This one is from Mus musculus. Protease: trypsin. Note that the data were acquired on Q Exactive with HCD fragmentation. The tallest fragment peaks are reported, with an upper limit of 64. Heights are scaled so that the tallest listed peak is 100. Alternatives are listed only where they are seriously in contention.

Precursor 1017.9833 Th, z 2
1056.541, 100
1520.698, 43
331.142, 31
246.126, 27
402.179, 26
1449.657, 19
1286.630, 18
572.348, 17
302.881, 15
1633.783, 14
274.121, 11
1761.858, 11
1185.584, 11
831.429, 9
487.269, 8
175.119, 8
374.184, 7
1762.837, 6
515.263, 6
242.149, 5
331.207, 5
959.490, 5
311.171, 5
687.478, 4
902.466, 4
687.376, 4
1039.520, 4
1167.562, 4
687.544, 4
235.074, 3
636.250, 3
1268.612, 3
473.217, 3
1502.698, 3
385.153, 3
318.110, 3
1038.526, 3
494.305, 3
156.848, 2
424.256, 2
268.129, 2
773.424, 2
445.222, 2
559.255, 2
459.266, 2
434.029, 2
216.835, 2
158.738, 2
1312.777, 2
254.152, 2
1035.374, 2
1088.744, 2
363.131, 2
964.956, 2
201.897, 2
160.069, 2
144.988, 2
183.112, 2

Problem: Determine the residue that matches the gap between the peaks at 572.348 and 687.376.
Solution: The spacing of 115.028 matches aspartate (D), whose residue mass is 115.027.

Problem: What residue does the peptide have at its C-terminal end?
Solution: R (arginine).

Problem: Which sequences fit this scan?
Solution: C[Carbamidomethyl]IGAIAM[Dioxidation]TEPGAGSDLQGVR 0.90

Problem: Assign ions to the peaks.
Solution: y11 (1056.541); y15 (1520.698); b3 (331.142); a2 (246.126); b4 (402.179); y14 (1449.657); y13 (1286.630); y5 (572.348); y16 (1633.783); b2 (274.121); y12 (1185.584); y8 (831.429); a5 (487.269); y1 (175.119); a4 (374.184); b5 (515.263); int. LQ (242.149); y3 (331.207); y10 (959.490); y9 (902.466); y6 (687.376); y11-NH3 (1039.520); y12-H2O (1167.562); int. AM[Dioxidation] (235.074); y13-H2O (1268.612); y15-H2O (1502.698); y11-H2O (1038.526); y4 (459.266)